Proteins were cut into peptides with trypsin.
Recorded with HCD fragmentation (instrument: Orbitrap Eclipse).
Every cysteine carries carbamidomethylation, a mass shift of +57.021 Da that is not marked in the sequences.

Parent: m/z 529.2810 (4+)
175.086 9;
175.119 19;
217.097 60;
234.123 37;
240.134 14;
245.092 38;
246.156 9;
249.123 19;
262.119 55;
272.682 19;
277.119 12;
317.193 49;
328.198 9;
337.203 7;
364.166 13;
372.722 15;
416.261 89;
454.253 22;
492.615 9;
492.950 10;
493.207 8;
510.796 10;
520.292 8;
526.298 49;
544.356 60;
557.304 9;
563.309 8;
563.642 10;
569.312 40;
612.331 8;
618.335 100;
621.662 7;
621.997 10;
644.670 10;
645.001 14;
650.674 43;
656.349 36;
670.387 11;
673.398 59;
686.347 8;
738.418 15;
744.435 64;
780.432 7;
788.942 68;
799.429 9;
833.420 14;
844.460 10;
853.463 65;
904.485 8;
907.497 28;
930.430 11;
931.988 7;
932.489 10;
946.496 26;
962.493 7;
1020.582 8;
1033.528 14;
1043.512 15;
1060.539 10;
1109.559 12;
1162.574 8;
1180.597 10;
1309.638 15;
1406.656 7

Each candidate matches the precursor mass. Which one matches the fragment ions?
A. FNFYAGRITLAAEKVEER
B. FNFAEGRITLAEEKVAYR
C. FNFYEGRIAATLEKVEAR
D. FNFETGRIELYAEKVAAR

D, namely FNFETGRIELYAEKVAAR. Matched b and y ions stand at 6 for A, 6 for B, 7 for C and 23 for D.

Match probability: 0.99
Ion assignments: 175.119 y1, 234.123 a2, 245.092 b2-NH3, 246.156 y2, 249.123 FE-CO internal, 262.119 b2, 272.682 y5++, 277.119 FE internal, 317.193 y3, 328.198 y6-H2O++, 337.203 y6++, 372.722 y7++, 416.261 y4, 454.253 y8++, 492.615 y13+++, 492.950 y13+++ 13C, 510.796 y9++, 526.298 y14+++, 544.356 y5, 569.312 y15+++, 618.335 y16+++, 656.349 y17+++, 673.398 y6, 738.418 y13++, 744.435 y7, 780.432 y14-NH3++, 788.942 y14++, 844.460 y15-H2O++, 853.463 y15++, 907.497 y8, 1020.582 y9